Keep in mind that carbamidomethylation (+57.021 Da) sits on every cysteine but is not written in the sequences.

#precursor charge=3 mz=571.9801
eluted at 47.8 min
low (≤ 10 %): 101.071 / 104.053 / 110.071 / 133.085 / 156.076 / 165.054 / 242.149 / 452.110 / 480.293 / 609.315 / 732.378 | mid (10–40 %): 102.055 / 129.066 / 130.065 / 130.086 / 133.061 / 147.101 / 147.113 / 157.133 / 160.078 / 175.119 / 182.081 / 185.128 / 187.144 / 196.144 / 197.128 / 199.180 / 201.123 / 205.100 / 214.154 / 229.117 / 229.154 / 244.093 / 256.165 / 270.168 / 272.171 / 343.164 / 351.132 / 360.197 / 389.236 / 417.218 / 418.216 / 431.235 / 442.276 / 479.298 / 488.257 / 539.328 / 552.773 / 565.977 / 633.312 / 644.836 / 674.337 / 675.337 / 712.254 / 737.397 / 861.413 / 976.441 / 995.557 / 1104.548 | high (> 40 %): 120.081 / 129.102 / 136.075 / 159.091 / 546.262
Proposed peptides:
1) QIALAIKDEVEDLEK (prob. 99%)
Mods: none; Monoisotopic mass: 1712.9196 Da; Mass error: -0.7 ppm; Intensity explained: 25%; Backbone bonds with an ion: 10 of 14; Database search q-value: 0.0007; Cleavage: one end was not made by the enzyme; Stretches of unproven order: Q1-I2, A3-L4, E11-D12, L13-E14
Peak identities:
101.071	a1
102.055	Imm-E
129.102	y1-H2O
130.086	y1-NH3
147.113	y1
214.154	a2
242.149	b2
389.236	y3
479.298	b5-H2O
552.773	y9 2+
565.977	precursor-H2O 3+
609.315	y10 2+
633.312	y5
644.836	y11 2+
732.378	y6
861.413	y7
976.441	y8
1104.548	y9

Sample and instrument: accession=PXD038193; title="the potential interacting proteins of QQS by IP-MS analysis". Organism: Arabidopsis thaliana. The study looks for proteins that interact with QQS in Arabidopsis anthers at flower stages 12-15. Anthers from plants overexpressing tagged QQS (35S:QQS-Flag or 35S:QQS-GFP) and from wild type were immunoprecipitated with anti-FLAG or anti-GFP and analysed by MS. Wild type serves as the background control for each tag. The sample: material: anthers; time: flower stage 12-15; genotype: QQS overexpression (35S:QQS-Flag); extract: anti-FLAG immunoprecipitation. Cleavage enzyme: trypsin. MS/MS on LTQ, fragmentation by HCD.